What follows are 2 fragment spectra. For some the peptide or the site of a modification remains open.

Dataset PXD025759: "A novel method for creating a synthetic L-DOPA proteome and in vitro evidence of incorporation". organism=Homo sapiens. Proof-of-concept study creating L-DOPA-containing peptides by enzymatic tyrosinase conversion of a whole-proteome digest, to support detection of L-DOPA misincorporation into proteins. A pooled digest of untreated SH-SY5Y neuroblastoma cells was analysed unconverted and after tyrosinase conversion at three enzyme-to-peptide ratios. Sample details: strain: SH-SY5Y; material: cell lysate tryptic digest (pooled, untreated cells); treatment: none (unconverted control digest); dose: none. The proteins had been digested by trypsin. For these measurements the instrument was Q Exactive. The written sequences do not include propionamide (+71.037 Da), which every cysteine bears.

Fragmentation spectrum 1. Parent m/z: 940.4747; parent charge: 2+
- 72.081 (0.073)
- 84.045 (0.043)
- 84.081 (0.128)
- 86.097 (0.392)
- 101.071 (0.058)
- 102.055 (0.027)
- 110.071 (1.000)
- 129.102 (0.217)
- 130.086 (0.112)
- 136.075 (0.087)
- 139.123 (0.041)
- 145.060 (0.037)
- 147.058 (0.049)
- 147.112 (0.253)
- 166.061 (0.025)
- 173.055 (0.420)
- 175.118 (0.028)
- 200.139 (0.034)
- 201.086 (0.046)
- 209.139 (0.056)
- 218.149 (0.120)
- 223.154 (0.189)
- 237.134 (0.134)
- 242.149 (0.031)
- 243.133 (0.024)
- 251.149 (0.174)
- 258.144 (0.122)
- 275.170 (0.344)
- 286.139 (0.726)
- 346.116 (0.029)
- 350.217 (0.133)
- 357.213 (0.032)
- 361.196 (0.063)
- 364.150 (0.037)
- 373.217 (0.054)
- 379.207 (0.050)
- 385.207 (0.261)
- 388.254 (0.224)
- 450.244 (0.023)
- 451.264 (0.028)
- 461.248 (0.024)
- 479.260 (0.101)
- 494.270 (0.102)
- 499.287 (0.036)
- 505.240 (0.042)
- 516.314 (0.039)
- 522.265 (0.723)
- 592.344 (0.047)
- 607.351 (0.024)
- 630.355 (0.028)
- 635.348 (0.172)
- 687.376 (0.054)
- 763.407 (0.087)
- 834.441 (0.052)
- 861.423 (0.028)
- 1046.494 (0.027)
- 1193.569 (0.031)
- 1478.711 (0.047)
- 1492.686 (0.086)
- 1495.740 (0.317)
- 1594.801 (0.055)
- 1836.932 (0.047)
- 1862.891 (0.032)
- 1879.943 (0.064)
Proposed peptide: (+43.01)-EIVHIQAGQCGNQIGAK
Confidence: tentative, 45%
Next best: (+43.01)-EIVHLQAGQCGNQIGAK, tentative, 45%
Fragment ions (first sequence):
y1: 147.112
y2: 218.149
y3: 275.170
y4: 388.254
y5: 516.314
y6: 630.355
y7: 687.376
y8: 861.423
y10: 1046.494
y14: 1495.740
y15: 1594.801
b1: 173.055
b2: 286.139
b3: 385.207
b4: 522.265
b5: 635.348
b6: 763.407
b7: 834.441
b10: 1193.569
b13: 1492.686
y1-H2O: 129.102
y1-NH3: 130.086
y2-H2O: 200.139
y5-NH3: 499.287
y14-NH3: 1478.711
a1: 145.060
a2: 258.144
a3: 357.213
a4: 494.270
a5: 607.351
precursor: 1879.943
internal VH-CO: 209.139
internal HI-CO: 223.154
internal VH: 237.134
internal IQ: 242.149
internal HI: 251.149
internal CGN: 346.116
internal IVH: 350.217
internal HIQ: 379.207
internal HIQA: 450.244
immonium V: 72.081
immonium E-H2O: 84.045
immonium K-NH3: 84.081
immonium L/I: 86.097
immonium Q: 101.071
immonium E: 102.055
immonium H: 110.071

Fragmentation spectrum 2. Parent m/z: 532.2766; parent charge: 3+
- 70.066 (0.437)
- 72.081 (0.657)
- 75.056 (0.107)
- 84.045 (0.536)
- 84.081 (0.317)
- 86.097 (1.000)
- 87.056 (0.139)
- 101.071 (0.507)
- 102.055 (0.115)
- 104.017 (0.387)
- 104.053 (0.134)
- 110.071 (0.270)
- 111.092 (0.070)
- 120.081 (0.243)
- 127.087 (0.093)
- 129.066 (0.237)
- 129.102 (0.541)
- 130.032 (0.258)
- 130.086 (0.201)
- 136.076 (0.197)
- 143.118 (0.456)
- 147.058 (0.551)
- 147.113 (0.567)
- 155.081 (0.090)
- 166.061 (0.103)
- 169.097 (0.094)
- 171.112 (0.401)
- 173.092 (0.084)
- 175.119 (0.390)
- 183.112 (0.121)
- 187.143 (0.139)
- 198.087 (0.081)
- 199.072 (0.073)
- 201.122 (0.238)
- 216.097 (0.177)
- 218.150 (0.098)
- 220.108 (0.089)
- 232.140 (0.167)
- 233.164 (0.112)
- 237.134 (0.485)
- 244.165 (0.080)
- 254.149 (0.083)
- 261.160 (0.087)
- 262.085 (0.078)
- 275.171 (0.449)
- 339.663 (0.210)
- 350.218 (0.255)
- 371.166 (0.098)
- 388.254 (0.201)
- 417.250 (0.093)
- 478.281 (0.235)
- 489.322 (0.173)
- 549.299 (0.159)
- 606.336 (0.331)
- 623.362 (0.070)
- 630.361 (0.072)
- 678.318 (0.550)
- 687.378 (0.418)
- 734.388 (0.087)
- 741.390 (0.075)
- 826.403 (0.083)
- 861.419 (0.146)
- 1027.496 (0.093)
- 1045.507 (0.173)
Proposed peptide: VHIQAGQCGNQIGAK
Confidence: tentative, 50%
Next best: VHLQAGQCGNQIGAK, tentative, 50%
Fragment ions (first sequence):
y1: 147.113
y2: 218.150
y3: 275.171
y4: 388.254
y6: 630.361
y7: 687.378
y8: 861.419
b2: 237.134
b3: 350.218
b4: 478.281
b6: 606.336
b7: 734.388
y1-H2O: 129.102
y1-NH3: 130.086
y2-NH3: 201.122
immonium V: 72.081
immonium Q-NH3: 84.045
immonium K-NH3: 84.081
immonium L/I: 86.097
immonium N: 87.056
immonium Q: 101.071
immonium H: 110.071